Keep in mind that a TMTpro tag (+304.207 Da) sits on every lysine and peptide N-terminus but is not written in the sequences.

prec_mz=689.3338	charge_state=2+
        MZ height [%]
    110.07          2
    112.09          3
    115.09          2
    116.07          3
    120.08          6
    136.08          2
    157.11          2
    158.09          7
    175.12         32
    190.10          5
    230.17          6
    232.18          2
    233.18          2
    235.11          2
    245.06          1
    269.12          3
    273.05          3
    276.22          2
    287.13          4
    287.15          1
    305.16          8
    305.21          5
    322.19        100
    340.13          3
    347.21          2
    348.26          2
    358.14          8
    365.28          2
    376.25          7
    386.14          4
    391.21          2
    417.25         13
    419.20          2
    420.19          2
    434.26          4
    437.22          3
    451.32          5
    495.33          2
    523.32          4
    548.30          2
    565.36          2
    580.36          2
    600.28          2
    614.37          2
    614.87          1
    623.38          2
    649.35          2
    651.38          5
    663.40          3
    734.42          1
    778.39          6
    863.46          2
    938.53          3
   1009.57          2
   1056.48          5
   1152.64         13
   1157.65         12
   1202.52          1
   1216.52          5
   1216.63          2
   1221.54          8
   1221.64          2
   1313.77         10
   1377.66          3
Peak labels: 112.09 (imm. R-NH3); 120.08 (imm. F); 136.08 (imm. Y); 157.11 (y1-H2O); 158.09 (y1-NH3); 175.12 (y1); 305.16 (y2-NH3); 305.21 (whole tag); 322.19 (y2); 419.20 (y3-H2O); 420.19 (y3-NH3); 434.26 (b1); 437.22 (y3); 548.30 (b2); 600.28 (y4); 649.35 (b3); 778.39 (b4); 1056.48 (b6); 1377.66 (parent)
Proposed peptide: ENTEYN[Deamidated]FR
Chance of being right: 99%
Molecular formula: C54[13C]7H89N13[15N]2O21
Calculated monoisotopic mass: 1376.6533 Da
Share of listed intensity explained: 53%
Protein match: Titin (TTN, Q8WZ42)
Location: 25997-26004

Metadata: Sample source (organism): Homo sapiens. The protease used was trypsin. Spectrometer: Q Exactive HF-X. The software merged each recognised isotope cluster into one peak at charge 1.